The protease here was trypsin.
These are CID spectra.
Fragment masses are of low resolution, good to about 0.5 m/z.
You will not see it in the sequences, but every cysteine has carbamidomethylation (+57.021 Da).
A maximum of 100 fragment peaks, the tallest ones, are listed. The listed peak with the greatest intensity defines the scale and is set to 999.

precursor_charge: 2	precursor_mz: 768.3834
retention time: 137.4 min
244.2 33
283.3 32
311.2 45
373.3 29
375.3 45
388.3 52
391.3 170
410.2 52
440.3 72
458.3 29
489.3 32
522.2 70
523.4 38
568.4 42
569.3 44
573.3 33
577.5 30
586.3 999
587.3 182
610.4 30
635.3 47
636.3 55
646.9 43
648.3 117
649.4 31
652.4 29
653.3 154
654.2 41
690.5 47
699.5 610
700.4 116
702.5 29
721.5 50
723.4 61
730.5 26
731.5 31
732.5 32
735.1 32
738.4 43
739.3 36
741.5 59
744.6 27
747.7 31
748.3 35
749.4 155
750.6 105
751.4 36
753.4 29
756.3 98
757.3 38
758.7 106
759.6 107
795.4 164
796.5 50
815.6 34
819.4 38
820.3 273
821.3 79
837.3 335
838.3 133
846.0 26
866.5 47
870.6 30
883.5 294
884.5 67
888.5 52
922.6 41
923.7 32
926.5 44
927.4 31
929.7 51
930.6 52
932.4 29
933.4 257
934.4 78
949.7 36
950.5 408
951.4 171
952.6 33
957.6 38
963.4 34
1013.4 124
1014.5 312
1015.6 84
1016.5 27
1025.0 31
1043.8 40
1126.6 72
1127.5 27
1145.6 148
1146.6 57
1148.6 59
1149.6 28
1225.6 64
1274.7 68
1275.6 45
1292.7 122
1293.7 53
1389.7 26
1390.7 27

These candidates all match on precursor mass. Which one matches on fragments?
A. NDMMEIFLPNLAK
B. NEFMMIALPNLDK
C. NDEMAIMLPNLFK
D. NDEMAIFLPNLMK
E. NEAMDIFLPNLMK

Option B: NEFMMIALPNLDK. Number of matched b and y ions: 3 for A, 18 for B, 5 for C, 7 for D and 8 for E.

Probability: 99%
Fragment annotation:
y3	375.3
b3	391.3
y4	489.3
b4	522.2
y5-H2O	568.4
y5-NH3	569.3
y5	586.3
y5 isotope	587.3
b5-H2O	635.3
b5-NH3	636.3
y11++	646.9
b5	653.3
b5 isotope	654.2
y6	699.5
y6 isotope	700.4
a6	738.4
b6-H2O	748.3
b6-NH3	749.4
y7-NH3	753.4
parent-H2O++	759.6
b7-H2O	819.4
b7-NH3	820.3
b7-NH3 isotope	821.3
b7	837.3
b7 isotope	838.3
y8-NH3	866.5
y8	883.5
y8 isotope	884.5
b8-H2O	932.4
b8-NH3	933.4
b8-NH3 isotope	934.4
b8	950.5
b8 isotope	951.4
y9	1014.5
y9 isotope	1015.6
y10	1145.6
y10 isotope	1146.6
y11	1292.7
y11 isotope	1293.7
b12	1389.7
b12 isotope	1390.7